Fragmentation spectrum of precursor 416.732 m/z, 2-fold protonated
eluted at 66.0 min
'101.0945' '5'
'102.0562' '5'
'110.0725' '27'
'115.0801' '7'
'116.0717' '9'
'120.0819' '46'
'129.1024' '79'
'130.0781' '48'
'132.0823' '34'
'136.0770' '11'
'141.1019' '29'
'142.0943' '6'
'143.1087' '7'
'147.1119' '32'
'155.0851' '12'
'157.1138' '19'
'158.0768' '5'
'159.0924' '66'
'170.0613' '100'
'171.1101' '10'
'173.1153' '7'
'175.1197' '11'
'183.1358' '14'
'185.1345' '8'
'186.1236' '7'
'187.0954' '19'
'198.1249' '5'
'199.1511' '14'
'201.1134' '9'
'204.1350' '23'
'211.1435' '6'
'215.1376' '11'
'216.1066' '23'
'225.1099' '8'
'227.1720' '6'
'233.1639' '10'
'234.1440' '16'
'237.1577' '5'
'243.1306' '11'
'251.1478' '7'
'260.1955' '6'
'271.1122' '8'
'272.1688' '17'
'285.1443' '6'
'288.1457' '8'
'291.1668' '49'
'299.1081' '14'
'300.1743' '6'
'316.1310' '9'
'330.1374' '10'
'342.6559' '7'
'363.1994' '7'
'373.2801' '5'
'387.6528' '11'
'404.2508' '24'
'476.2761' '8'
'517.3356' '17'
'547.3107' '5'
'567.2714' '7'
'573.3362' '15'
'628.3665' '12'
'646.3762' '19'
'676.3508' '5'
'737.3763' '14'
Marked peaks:
129.1024 → y1-H2O
159.0924 → imm W
291.1668 → y3
147.1119 → y1
404.2508 → y4
204.1350 → y2
646.3762 → y6
517.3356 → y5
628.3665 → y6-H2O
316.1310 → b2
186.1236 → y2-H2O
102.0562 → imm E
Shortlist:
#1 WEILSGK, almost certain, 99%
Mods: none
Elemental formula: C39H61N9O11
Bond coverage: 6 of 6
Stretches of unproven order: none

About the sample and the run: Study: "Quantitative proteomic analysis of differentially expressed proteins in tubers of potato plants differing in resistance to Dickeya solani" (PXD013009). Source species: Solanum tuberosum. Protease for the digest: trypsin. Data were collected on Q Exactive.